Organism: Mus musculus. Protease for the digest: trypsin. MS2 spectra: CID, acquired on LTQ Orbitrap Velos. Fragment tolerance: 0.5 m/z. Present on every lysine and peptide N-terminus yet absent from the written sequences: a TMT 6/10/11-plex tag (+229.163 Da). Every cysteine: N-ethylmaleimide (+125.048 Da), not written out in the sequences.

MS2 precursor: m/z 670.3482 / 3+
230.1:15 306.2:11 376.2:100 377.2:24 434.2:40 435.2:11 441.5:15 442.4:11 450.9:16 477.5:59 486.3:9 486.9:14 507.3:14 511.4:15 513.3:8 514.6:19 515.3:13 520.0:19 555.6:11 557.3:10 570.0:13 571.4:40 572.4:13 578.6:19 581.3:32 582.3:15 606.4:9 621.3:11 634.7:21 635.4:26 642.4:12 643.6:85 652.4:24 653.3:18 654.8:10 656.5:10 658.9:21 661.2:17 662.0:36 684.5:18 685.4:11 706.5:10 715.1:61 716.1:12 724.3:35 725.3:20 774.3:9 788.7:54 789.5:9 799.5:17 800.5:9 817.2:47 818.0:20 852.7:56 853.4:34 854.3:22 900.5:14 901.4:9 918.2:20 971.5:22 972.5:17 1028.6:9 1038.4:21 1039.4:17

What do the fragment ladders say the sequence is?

Taking the precursor at m/z 670.3482 with its charge of 3+, we get a neutral mass of 2008.023 Da.

The y ladder begins at 19.018 (water plus a proton) and is read from the C-terminus:
y2 306.2: +287.2 = a gap (could be M + R, or T + W, in either order)
y3 377.2: +71.0 = A
y4 434.2: +57.0 = G
y5 581.3: +147.1 = F
y ion 724.3: +143.0 = a gap, not read here
y ion 853.4: +129.1 = E
y ion 1038.4: +185.0 = a gap (could be A + N, or G + Q, in either order)
Subtract the last y ion from the whole peptide (MH+): 970.6 = a gap, not read here

b-ion series, N-terminus onward, starting at 1.007 (a proton):
b ion 571.4: +570.4 = a gap (could be C(+125.05) + L/I, after taking off the terminal +229.16, in either order)
b ion 684.5: +113.1 = L/I
b ion 799.5: +115.0 = D
b ion 900.5: +101.0 = T
b ion 971.5: +71.0 = A
b ion 1028.6: +57.1 = G

Given the precursor mass, the b ion at 1028.6 and the y ion at 853.4 break bonds that are 128.0 apart: Q

Sequence with mass gaps: <570.4>LDTAGQE<143.0>FGA<287.2>. L = Leu or Ile.

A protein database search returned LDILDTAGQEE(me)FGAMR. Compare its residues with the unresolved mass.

(tmt)-LDI weighs 570.358, for the gap of 570.4.
E(me) weighs 143.058, for the gap of 143.0.
MR weighs 287.142, for the gap of 287.2.
Peptide mass: 2008.014 Da (calculated).

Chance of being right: 0.90
Assigned peaks: y2 (306.2); y3 (377.2); y4 (434.2); y4 isotope (435.2); y9++ (520.0); y10++ (555.6); b9-H2O++ (570.0); b3 (571.4); b3 isotope (572.4); y5 (581.3); y5 isotope (582.3); b10++ (643.6); a4 (656.5); b4 (684.5); b4 isotope (685.4); b11++ (715.1); y6 (724.3); y6 isotope (725.3); b12++ (788.7); b5 (799.5); b5 isotope (800.5); b13++ (817.2); b14++ (852.7); y7 (853.4); y7 isotope (854.3); b6 (900.5); b6 isotope (901.4); b15++ (918.2); b7 (971.5); b7 isotope (972.5); b8 (1028.6); y9 (1038.4); y9 isotope (1039.4)